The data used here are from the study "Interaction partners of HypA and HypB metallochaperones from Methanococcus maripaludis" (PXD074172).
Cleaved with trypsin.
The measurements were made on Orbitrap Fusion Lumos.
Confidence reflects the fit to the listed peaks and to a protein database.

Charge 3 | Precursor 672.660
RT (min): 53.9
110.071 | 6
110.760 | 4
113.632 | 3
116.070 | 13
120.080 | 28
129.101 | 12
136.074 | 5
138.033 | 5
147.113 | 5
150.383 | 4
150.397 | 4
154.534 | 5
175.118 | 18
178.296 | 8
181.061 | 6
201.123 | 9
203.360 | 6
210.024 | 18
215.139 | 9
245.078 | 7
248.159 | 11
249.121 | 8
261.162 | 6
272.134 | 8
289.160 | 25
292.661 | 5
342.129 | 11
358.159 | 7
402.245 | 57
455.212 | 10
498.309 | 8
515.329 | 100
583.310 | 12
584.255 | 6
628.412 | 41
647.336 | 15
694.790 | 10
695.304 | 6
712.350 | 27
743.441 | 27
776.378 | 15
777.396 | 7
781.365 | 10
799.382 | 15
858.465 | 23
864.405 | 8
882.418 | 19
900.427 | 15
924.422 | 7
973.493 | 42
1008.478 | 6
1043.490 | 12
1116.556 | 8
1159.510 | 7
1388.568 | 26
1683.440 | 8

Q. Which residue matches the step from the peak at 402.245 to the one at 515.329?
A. They sit 113.084 apart, and that matches leucine or isoleucine (L/I) (residue mass 113.084).

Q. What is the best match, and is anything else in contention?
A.
  KPDEIESTEDDEILINR | 0.98

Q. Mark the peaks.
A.
* 515.329 = y4
* 402.245 = y3
* 628.412 = y5
* 712.350 = b6
* 1388.568 = b12
* 289.160 = y2
* 882.418 = b8-H2O
* 175.118 = y1
* 900.427 = b8
* 799.382 = b7
* 583.310 = b5
* 342.129 = PDE internal
* 694.790 = b12²⁺
* 781.365 = b7-H2O
* 455.212 = PDEI internal
* 1116.556 = y9
* 498.309 = y4-NH3
* 272.134 = y2-NH3
* 864.405 = b15²⁺
* 358.159 = DEI internal
* 245.078 = DE internal
* 584.255 = PDEIE internal

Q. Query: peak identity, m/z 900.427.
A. At m/z 900.427 the ion is b8, which denotes the first 8 residues (KPDEIEST), charge 1+.

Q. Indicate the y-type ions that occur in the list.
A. y1, y2, y3, y4, y5 and y9.

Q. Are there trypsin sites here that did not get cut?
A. No, none.

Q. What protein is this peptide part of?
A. Uncharacterized protein (HNP90_001792, A0A7J9PI37), residues 55 to 71 (other genes whose proteins hold it: 1).